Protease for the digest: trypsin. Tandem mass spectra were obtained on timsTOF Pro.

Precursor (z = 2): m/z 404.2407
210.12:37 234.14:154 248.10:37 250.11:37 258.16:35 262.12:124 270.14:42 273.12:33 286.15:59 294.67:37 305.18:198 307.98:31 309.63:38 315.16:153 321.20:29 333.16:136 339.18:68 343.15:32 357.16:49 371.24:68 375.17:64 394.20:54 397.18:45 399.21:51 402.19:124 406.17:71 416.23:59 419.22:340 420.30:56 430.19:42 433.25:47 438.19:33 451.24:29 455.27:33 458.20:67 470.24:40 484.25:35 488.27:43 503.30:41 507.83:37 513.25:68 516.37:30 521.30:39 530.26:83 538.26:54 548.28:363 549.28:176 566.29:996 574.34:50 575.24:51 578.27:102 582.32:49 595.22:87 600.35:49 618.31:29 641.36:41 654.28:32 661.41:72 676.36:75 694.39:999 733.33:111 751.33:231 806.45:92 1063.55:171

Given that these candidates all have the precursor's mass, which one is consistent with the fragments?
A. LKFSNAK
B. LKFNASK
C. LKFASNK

Candidate B. Per candidate, the matched b and y ions number 3 for A, 7 for B and 3 for C.

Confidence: 99%
Peak labels: y2 = 234.14; internal FN = 262.12; internal NAS = 273.12; y3 = 305.18; internal FNA = 333.16; y6-17^2 = 339.18; b3-18 = 371.24; y4 = 419.22; b4 = 503.30; y5-18 = 548.28; y5 = 566.29; b5 = 574.34; y6 = 694.39